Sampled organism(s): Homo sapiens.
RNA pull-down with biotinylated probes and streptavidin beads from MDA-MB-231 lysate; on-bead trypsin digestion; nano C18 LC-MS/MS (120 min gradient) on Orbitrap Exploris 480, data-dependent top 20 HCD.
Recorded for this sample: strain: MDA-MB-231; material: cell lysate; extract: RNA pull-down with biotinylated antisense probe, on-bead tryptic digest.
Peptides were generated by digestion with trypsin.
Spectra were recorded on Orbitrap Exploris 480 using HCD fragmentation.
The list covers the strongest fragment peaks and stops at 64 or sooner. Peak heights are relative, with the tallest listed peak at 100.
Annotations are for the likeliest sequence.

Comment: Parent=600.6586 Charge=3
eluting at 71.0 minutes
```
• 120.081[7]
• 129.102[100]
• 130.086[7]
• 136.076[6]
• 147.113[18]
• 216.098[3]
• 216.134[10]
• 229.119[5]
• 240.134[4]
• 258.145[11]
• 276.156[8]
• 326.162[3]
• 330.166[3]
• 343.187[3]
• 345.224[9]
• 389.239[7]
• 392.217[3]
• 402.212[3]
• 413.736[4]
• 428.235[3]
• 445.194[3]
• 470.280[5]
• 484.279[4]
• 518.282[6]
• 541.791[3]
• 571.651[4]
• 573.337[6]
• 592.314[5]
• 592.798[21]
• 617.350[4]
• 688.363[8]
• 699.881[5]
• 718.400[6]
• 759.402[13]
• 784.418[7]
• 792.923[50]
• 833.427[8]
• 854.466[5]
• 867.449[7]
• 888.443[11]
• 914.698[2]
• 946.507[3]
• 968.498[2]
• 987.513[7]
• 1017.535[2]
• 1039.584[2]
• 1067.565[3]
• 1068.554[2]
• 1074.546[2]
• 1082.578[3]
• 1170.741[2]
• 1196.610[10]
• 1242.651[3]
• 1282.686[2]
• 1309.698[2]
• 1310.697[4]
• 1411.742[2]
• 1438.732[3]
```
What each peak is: y1 147.11, y2 276.16, y3 389.24, y4 518.28, y5 617.35, y6 718.40, y7 833.43, y8 946.51, y9 1017.54, y11 1242.65, y12^2+ 699.88, y13^2+ 792.92, y14^3+ 571.65, b2 216.13, b3 402.21, b6^2+ 392.22, b7 854.47, b8^2+ 484.28, b9 1082.58, b9^2+ 541.79, b10^2+ 592.31, b11 1282.69, b12 1411.74, y1-H2O 129.10, y1-NH3 130.09, y2-H2O 258.15, y13-NH3^2+ 784.42, internal-LD 229.12, internal-LDT 330.17, internal-WR 343.19, internal-DTVE 445.19
Peptide: SKWRPQALDTVELEK
Est. probability: 0.99
Modifications: none
Precursor mass error: -2.1 ppm
Explained intensity: 66%
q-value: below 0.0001
From protein: DNA topoisomerase 3-alpha (TOP3A, Q13472)
Position in protein: 320-334
Measured neutral mass: 1798.954 Da
Order taken from the database: P5-Q6